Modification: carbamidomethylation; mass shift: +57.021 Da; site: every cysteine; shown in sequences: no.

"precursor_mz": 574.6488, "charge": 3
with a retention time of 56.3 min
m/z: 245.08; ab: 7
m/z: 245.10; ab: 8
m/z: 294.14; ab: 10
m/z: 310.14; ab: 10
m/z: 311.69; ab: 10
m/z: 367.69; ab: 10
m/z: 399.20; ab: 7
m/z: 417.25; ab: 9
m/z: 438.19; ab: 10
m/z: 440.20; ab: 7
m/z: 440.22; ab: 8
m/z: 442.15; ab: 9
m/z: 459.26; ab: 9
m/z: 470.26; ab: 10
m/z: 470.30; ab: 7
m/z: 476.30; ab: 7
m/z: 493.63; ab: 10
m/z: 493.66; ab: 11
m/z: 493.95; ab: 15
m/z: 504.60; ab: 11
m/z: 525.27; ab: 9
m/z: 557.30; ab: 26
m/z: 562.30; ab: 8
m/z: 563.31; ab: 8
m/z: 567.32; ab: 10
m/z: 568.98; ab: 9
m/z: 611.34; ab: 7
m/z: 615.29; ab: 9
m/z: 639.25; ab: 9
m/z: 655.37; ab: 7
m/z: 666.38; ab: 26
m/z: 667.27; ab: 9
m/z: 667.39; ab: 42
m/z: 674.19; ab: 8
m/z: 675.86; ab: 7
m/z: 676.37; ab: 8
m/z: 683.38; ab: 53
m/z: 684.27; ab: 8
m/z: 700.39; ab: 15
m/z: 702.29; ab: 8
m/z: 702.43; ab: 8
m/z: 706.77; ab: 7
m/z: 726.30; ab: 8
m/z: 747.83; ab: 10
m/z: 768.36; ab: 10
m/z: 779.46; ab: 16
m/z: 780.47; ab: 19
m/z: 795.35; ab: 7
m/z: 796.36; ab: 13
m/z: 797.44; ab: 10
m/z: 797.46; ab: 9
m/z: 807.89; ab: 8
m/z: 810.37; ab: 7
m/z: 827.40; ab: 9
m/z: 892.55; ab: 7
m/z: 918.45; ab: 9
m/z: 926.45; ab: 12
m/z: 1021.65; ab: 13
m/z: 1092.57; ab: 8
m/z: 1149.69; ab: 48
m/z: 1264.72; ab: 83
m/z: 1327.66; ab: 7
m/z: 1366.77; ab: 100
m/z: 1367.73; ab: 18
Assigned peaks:
m/z 666.38: y_5
m/z 779.46: y_6
m/z 892.55: y_7
m/z 1149.69: y_9
m/z 1264.72: y_10
m/z 683.38: y_11^2+
m/z 702.29: b_6
m/z 440.22: b_4-H2O
m/z 684.27: b_6-H2O
m/z 926.45: b_8-NH3
m/z 470.30: int KLLD
Peptide candidates:
  ENLTDEKLLDLYKK - confident
PTMs: none
Elemental formula: C77H128N18O26
Calculated mass: 1720.9247 Da
Error: -0.1 ppm
Cleavages seen: 7 of 13
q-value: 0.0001
Protein: 2-oxoisovalerate dehydrogenase E1 component (SAMN05444388_110145, A0A1M5SUR1)
Protein's organism: Flavobacterium johnsoniae
Measured neutral mass: 1720.925 Da
Order not shown by the fragments: E1-L3, D10-K14

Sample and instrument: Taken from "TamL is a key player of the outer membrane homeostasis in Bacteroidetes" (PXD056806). Sample origin: Flavobacterium johnsoniae. Recorded for this sample: medium: CYE medium. The protease used was trypsin. These spectra were measured on timsTOF Pro.